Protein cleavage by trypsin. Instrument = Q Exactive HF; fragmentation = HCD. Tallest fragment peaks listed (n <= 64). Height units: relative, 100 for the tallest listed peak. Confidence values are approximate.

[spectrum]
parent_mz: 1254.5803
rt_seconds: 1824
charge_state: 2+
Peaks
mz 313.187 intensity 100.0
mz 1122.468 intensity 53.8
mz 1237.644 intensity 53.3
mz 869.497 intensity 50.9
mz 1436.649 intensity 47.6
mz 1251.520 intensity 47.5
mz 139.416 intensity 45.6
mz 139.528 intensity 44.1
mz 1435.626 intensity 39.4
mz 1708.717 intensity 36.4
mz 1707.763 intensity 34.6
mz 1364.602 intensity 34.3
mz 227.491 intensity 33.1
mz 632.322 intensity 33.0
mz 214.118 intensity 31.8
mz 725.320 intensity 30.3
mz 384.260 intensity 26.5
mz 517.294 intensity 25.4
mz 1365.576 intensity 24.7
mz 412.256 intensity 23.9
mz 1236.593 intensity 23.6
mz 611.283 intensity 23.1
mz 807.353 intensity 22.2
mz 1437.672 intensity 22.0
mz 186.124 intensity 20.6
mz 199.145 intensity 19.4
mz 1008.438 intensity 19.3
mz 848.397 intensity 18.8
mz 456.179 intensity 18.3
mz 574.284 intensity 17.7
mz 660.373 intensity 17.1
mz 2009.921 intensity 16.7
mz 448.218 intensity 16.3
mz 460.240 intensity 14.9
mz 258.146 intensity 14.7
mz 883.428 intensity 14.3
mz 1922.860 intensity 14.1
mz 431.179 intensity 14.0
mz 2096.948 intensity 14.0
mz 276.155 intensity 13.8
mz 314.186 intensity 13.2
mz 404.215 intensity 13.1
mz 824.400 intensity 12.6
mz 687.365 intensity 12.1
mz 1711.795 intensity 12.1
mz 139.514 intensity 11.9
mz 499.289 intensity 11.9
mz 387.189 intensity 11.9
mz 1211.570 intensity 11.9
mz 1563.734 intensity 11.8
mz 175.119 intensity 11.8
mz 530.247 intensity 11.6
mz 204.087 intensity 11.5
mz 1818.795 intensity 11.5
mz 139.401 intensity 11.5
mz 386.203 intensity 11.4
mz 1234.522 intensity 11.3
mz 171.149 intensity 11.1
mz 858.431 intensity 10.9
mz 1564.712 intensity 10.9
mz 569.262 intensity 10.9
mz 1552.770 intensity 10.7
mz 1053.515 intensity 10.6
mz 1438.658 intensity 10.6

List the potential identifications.
1) VVNVSSSQGSQALENC(cam)SEDLQEK (high)

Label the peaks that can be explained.
276.155 (y2), 404.215 (y3), 517.294 (y4), 632.322 (y5), 848.397 (y7), 1008.438 (y8), 1122.468 (y9), 1251.520 (y10), 1364.602 (y11), 1435.626 (y12), 1707.763 (y15), 1922.860 (y17), 199.145 (b2), 313.187 (b3), 412.256 (b4), 499.289 (b5), 858.431 (b9), 258.146 (y2-18), 386.203 (y3-18), 387.189 (y3-17), 1818.795 (y16-17), 171.149 (a2), 384.260 (a4)

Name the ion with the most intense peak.
m/z 313.187 is due to b3, that is, the first 3 residues (VVN), charge 1+.

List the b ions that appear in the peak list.
b2, b3, b4, b5 and b9.

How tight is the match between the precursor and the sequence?
+0.6 ppm, based on a calculated m/z of 1254.5796.